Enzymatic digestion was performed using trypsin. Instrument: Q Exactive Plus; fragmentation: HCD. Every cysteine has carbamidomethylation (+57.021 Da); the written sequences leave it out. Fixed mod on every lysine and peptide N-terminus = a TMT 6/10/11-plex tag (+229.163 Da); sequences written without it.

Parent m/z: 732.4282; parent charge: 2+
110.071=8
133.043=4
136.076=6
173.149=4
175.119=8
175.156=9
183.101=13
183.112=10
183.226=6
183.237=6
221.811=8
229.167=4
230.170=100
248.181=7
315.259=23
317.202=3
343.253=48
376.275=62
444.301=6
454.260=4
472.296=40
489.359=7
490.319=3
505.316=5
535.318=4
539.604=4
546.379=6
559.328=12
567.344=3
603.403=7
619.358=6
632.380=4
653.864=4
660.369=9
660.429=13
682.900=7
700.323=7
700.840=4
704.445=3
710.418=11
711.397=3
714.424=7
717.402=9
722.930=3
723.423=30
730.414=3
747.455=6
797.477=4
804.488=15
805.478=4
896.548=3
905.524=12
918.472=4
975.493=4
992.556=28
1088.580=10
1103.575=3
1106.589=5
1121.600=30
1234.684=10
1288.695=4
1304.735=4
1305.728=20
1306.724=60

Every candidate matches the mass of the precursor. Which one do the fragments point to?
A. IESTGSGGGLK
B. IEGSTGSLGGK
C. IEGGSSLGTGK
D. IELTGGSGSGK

Candidate A.

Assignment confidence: 99%
Fragment ions:
* 230.170 = cleaved tag
* 315.259 = a1+
* 343.253 = b1+
* 376.275 = y1+
* 444.301 = a2+
* 472.296 = b2+
* 489.359 = y2+
* 546.379 = y3+
* 559.328 = b3+
* 603.403 = y4+
* 660.429 = y5+
* 717.402 = b5+
* 723.423 = prec-H2O++
* 747.455 = y6+
* 905.524 = y8+
* 918.472 = b8+
* 975.493 = b9+
* 992.556 = y9+
* 1088.580 = b10+
* 1121.600 = y10+